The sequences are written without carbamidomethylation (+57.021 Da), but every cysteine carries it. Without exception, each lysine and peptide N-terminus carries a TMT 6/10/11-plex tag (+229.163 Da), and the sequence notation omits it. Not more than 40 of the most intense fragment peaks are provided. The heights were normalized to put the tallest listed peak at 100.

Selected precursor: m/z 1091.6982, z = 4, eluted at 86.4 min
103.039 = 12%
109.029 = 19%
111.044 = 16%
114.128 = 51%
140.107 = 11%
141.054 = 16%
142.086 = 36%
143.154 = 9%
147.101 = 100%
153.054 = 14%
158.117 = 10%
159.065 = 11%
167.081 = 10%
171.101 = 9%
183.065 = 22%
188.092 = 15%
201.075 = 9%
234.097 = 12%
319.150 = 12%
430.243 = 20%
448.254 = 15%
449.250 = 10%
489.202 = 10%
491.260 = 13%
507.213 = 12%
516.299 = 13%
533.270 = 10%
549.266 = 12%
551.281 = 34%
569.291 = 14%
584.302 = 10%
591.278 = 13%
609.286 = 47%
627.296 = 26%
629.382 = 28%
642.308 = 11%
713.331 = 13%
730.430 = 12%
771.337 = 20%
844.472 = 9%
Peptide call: AASGITNQM[Oxidation]SIDELS[Phospho]PCEEEAPSS[Phospho]PAEDEHNQNGNLD picked at isotope +2
Confidence in the match: outside chance, 30%
Other possibilities: AASGITNQM[Oxidation]S[Phospho]IDELSPCEEEAPSS[Phospho]PAEDEHNQNGNLD picked at isotope +2 (outside chance, 10%); AASGITNQM[Oxidation]SIDELSPCEEEAPS[Phospho]S[Phospho]PAEDEHNQNGNLD picked at isotope +2 (outside chance, 5%); AASGITNQM[Oxidation]SIDELS[Phospho]PCEEEAPS[Phospho]SPAEDEHNQNGNLD picked at isotope +2 (outside chance, 5%); other (uncertain, 50%)
The doubt is over which residue is modified.
Neutral mass: 4362.764 Da (M+2 peak)
What each peak is (best match): 629.38 b5; 516.30 b4; 730.43 b6; 844.47 b7

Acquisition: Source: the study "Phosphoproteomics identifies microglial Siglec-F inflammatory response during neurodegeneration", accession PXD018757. The sample comes from Mus musculus. The sample: method: TMT labelled, phosphopeptide enrichment, LC-MS/MS. The digesting enzyme was trypsin. The fragments were produced by HCD.